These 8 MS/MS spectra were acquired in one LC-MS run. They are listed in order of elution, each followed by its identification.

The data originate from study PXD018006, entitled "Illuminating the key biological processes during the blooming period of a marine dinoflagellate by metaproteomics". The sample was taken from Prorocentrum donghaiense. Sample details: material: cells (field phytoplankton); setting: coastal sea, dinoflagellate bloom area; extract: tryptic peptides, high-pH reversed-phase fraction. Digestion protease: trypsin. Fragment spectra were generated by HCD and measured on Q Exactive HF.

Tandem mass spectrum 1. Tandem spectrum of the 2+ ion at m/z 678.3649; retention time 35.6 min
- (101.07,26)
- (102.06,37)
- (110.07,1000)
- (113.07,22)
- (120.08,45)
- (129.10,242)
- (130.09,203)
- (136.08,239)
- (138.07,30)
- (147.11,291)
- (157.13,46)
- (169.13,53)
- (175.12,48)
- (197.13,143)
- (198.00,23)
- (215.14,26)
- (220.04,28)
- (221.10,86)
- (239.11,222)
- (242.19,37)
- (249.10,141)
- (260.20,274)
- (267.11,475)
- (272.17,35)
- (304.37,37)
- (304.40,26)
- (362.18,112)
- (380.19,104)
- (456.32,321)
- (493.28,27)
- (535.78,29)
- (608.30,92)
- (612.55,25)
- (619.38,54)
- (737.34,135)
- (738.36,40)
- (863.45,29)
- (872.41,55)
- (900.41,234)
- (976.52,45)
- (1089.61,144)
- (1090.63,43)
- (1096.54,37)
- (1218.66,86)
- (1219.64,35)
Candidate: HELLDEYPVLK
How sure: very strong, 99%
Identified fragments:
* 102.06 = Imm-E
* 110.07 = Imm-H
* 129.10 = y1-H2O
* 130.09 = y1-NH3
* 136.08 = Imm-Y
* 147.11 = y1
* 169.13 = PV-CO internal
* 197.13 = PV internal
* 239.11 = a2
* 242.19 = y2-H2O
* 249.10 = b2-H2O
* 260.20 = y2
* 267.11 = b2
* 362.18 = b3-H2O
* 380.19 = b3
* 456.32 = y4
* 493.28 = b4
* 608.30 = b5
* 619.38 = y5
* 737.34 = b6
* 863.45 = y7
* 872.41 = a7
* 900.41 = b7
* 976.52 = y8
* 1089.61 = y9
* 1218.66 = y10

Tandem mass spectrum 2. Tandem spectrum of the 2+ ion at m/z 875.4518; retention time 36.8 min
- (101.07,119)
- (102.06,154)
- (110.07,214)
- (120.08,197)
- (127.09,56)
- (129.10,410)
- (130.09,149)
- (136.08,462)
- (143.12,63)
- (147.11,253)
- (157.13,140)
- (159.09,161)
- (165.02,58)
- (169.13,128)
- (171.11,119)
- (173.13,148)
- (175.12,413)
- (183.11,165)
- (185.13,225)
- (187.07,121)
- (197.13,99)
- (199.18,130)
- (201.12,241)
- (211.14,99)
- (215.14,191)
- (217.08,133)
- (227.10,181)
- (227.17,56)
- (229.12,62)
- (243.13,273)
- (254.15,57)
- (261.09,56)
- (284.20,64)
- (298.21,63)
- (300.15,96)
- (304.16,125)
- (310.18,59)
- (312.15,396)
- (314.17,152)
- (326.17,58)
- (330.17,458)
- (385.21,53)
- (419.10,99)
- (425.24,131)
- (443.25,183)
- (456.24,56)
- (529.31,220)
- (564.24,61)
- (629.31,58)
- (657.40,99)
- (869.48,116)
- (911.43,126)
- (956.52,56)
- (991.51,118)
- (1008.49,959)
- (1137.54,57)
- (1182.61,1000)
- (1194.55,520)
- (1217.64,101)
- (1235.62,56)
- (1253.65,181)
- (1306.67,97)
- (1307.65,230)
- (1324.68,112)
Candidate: ISELLGEPPHIMEER
How sure: strong, 90%
Identified fragments:
* 102.06 = Imm-E
* 110.07 = Imm-H
* 173.13 = a2
* 175.12 = y1
* 183.11 = b2-H2O
* 201.12 = b2
* 284.20 = LLG internal
* 300.15 = LGE internal
* 304.16 = y2
* 312.15 = b3-H2O
* 330.17 = b3
* 425.24 = b4-H2O
* 443.25 = b4
* 564.24 = y4
* 1008.49 = y8
* 1137.54 = y9
* 1194.55 = y10
* 1307.65 = y11

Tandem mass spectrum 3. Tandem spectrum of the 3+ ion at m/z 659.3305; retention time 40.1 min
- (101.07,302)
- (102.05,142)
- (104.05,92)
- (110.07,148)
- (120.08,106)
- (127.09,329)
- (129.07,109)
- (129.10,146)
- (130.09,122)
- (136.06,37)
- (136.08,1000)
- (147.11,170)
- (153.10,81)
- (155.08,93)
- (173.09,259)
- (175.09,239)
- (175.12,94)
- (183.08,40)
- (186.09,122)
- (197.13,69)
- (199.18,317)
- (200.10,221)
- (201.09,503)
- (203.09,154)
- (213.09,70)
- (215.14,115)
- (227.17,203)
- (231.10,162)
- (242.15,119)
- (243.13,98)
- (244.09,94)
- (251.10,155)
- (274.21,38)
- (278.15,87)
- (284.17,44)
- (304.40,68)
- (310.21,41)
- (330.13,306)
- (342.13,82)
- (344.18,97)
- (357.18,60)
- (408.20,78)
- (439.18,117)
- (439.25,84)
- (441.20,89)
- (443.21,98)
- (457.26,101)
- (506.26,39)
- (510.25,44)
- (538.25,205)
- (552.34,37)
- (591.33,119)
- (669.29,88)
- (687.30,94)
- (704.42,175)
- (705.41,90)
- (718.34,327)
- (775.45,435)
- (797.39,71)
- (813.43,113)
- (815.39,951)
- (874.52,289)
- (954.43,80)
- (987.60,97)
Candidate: LLTELQDYGQPPDEVMK
How sure: very strong, 99%
Identified fragments:
* 101.07 = Imm-Q
* 102.05 = Imm-E
* 104.05 = Imm-M
* 129.10 = y1-H2O
* 130.09 = y1-NH3
* 136.08 = Imm-Y
* 147.11 = y1
* 199.18 = a2
* 227.17 = b2
* 278.15 = y2
* 310.21 = b3-H2O
* 342.13 = PDE internal
* 344.18 = LTE internal
* 357.18 = LQD internal
* 408.20 = y7^2
* 439.18 = PPDE internal
* 439.25 = b4-H2O
* 441.20 = PDEV internal
* 457.26 = b4
* 506.26 = y4
* 538.25 = PPDEV internal
* 552.34 = b5-H2O
* 669.29 = PPDEVM internal
* 718.34 = y6
* 797.39 = y7-H2O
* 813.43 = b7
* 815.39 = y7

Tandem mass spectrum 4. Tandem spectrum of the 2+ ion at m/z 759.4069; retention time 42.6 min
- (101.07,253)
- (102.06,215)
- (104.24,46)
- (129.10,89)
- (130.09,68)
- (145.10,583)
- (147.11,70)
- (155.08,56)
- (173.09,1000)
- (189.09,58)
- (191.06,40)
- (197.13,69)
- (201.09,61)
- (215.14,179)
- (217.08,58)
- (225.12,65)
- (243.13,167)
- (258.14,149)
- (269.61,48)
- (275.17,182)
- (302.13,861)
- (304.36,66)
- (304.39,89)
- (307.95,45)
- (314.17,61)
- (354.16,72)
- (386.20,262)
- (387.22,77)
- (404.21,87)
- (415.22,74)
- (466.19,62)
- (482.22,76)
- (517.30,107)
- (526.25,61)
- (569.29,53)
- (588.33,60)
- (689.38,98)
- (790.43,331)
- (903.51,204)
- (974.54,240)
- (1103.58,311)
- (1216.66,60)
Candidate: TAEIEALTTAIEQK
How sure: very strong, 99%
Identified fragments:
* 101.07 = Imm-Q
* 102.06 = Imm-E
* 129.10 = y1-H2O
* 130.09 = y1-NH3
* 145.10 = a2
* 147.11 = y1
* 155.08 = b2-H2O
* 173.09 = b2
* 197.13 = LT-H2O internal
* 201.09 = AE internal
* 215.14 = LT internal
* 225.12 = EI-H2O internal
* 243.13 = EI internal
* 258.14 = y2-NH3
* 275.17 = y2
* 302.13 = b3
* 314.17 = AEI internal
* 386.20 = y3-H2O
* 387.22 = a4
* 404.21 = y3
* 415.22 = b4
* 517.30 = y4
* 526.25 = b5-H2O
* 588.33 = y5
* 689.38 = y6
* 790.43 = y7
* 903.51 = y8
* 974.54 = y9
* 1103.58 = y10
* 1216.66 = y11

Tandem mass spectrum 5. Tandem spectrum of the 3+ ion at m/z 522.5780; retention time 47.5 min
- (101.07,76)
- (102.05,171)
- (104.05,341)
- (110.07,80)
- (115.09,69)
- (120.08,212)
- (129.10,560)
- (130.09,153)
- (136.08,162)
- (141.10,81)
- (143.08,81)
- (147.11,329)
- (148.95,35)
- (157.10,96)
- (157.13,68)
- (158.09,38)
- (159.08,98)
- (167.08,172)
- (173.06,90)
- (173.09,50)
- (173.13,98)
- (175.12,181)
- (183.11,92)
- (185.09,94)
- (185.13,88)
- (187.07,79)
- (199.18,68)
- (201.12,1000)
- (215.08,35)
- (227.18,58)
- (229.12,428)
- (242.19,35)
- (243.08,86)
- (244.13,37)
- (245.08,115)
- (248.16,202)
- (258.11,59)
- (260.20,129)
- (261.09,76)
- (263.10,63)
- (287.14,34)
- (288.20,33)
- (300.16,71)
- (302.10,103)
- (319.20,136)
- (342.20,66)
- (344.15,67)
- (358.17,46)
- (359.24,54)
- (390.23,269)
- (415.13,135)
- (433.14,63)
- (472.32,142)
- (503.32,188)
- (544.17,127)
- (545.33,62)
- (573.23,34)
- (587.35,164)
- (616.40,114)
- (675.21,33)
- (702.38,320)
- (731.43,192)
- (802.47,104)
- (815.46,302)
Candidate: EMGDEMAADLLAATK
How sure: very strong, 99%
Identified fragments:
* 102.05 = a1
* 104.05 = Imm-M
* 129.10 = y1-H2O
* 130.09 = y1-NH3
* 147.11 = y1
* 243.08 = b2-H2O
* 244.13 = AAT internal
* 248.16 = y2
* 258.11 = AAD internal
* 261.09 = b2
* 300.16 = ADL internal
* 302.10 = GDE internal
* 319.20 = y3
* 342.20 = DLL internal
* 390.23 = y4
* 415.13 = b4-H2O
* 433.14 = b4
* 503.32 = y5
* 544.17 = b5-H2O
* 616.40 = y6
* 675.21 = b6-H2O
* 731.43 = y7
* 802.47 = y8

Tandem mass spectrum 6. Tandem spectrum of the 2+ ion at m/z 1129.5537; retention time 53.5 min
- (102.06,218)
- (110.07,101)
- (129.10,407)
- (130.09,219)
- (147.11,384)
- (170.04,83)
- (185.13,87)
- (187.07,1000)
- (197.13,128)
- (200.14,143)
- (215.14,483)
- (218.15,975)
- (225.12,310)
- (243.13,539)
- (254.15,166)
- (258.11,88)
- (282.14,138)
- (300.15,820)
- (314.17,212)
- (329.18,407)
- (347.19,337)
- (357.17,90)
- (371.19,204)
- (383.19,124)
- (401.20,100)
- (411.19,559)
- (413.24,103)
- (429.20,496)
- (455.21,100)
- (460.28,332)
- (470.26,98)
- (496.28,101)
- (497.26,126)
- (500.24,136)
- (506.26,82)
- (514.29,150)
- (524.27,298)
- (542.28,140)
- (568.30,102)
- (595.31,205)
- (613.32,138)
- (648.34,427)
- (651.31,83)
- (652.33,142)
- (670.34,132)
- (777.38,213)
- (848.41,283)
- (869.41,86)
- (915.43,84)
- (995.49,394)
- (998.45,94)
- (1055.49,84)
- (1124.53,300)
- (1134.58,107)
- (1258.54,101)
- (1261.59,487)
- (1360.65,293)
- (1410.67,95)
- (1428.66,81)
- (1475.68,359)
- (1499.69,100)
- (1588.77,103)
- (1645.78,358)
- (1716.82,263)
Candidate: ELGELAGLDVHEFAEGMLEAK
How sure: very strong, 99%
Identified fragments:
* 102.06 = a1
* 110.07 = Imm-H
* 129.10 = y1-H2O
* 130.09 = y1-NH3
* 147.11 = y1
* 185.13 = LA internal
* 187.07 = GE internal
* 200.14 = y2-H2O
* 215.14 = a2
* 218.15 = y2
* 225.12 = b2-H2O
* 243.13 = b2
* 258.11 = AEG internal
* 282.14 = b3-H2O
* 300.15 = b3
* 314.17 = ELA internal
* 329.18 = y3-H2O
* 347.19 = y3
* 357.17 = AGLD internal
* 371.19 = GELA internal
* 401.20 = a4
* 411.19 = b4-H2O
* 413.24 = LGEL internal
* 429.20 = b4
* 460.28 = y4
* 514.29 = a5
* 524.27 = b5-H2O
* 542.28 = b5
* 595.31 = b6-H2O
* 613.32 = b6
* 648.34 = y6
* 652.33 = b7-H2O
* 670.34 = b7
* 777.38 = y7
* 848.41 = y8
* 995.49 = y9
* 1124.53 = y10
* 1134.58 = b11
* 1261.59 = y11
* 1360.65 = y12
* 1475.68 = y13
* 1588.77 = y14
* 1645.78 = y15
* 1716.82 = y16

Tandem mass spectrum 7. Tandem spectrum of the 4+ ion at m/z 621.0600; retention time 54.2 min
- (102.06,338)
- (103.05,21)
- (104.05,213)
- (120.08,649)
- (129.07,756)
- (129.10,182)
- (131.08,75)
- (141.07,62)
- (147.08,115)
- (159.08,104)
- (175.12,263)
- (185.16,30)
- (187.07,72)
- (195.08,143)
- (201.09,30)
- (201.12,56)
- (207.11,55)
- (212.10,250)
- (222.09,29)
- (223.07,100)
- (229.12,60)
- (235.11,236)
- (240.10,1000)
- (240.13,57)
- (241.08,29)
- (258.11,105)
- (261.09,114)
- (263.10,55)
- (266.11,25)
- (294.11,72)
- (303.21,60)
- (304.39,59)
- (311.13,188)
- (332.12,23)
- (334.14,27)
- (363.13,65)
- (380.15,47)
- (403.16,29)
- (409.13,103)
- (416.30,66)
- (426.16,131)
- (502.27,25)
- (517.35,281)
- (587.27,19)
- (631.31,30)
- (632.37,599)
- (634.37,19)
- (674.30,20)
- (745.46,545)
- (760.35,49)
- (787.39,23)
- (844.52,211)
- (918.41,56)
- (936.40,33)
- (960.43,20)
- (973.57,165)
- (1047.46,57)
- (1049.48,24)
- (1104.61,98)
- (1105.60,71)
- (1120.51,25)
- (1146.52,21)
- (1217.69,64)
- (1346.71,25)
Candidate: EQADFSAEEKELMEVIDTLKR
How sure: very strong, 99%
Identified fragments:
* 102.06 = a1
* 104.05 = Imm-M
* 120.08 = Imm-F
* 131.08 = SA-CO internal
* 141.07 = SA-H2O internal
* 159.08 = SA internal
* 175.12 = y1
* 187.07 = AD internal
* 201.09 = AE internal
* 201.12 = EV-CO internal
* 207.11 = FS-CO internal
* 229.12 = EV internal
* 235.11 = FS internal
* 240.10 = b2-H2O
* 241.08 = b2-NH3
* 258.11 = b2
* 261.09 = ME internal
* 263.10 = DF internal
* 303.21 = y2
* 311.13 = b3-H2O
* 334.14 = ADF internal
* 416.30 = y3
* 426.16 = b4-H2O
* 502.27 = KELM internal
* 517.35 = y4
* 632.37 = y5
* 745.46 = y6
* 844.52 = y7
* 973.57 = y8
* 1104.61 = y9
* 1217.69 = y10

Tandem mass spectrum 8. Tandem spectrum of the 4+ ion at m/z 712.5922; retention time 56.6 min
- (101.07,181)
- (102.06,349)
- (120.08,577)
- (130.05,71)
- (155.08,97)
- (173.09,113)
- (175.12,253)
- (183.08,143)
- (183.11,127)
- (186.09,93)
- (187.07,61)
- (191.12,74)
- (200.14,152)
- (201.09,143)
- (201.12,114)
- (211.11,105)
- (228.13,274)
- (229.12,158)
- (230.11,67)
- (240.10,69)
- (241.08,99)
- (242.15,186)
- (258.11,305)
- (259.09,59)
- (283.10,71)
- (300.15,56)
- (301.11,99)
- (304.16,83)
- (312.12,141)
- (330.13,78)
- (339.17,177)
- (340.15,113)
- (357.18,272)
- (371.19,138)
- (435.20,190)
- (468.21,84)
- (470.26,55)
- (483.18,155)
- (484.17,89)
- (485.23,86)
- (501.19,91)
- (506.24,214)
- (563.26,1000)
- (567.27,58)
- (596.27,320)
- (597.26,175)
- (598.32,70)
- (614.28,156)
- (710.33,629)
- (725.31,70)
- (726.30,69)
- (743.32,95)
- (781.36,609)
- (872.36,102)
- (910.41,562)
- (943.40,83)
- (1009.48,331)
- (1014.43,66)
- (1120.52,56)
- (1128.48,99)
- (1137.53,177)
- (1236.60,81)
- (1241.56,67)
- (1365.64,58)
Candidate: EAEGNIEEAANLLQEVQVEAFGAMER
How sure: very strong, 99%
Identified fragments:
* 101.07 = Imm-Q
* 102.06 = a1
* 120.08 = Imm-F
* 173.09 = a2
* 175.12 = y1
* 183.08 = b2-H2O
* 186.09 = AN internal
* 187.07 = EG internal
* 200.14 = NI-CO internal
* 201.09 = b2
* 201.12 = EV-CO internal
* 211.11 = EV-H2O internal
* 228.13 = NI internal
* 229.12 = EV internal
* 230.11 = QE-CO internal
* 240.10 = QE-H2O internal
* 242.15 = LQ internal
* 258.11 = QE internal
* 283.10 = EGN-H2O internal
* 300.15 = VEA internal
* 301.11 = EGN internal
* 304.16 = y2
* 312.12 = b3-H2O
* 330.13 = b3
* 339.17 = NIE-H2O internal
* 357.18 = NIE internal
* 371.19 = LQE internal
* 435.20 = y3
* 470.26 = LQEV internal
* 483.18 = b5-H2O
* 484.17 = b5-NH3
* 485.23 = QEVQ internal
* 501.19 = b5
* 506.24 = y4
* 563.26 = y5
* 596.27 = b6-H2O
* 614.28 = b6
* 710.33 = y6
* 725.31 = b7-H2O
* 726.30 = b7-NH3
* 743.32 = b7
* 781.36 = y7
* 872.36 = b8
* 910.41 = y8
* 943.40 = b9
* 1009.48 = y9
* 1014.43 = b10
* 1120.52 = y10-NH3
* 1128.48 = b11
* 1137.53 = y10
* 1236.60 = y11
* 1241.56 = b12
* 1365.64 = y12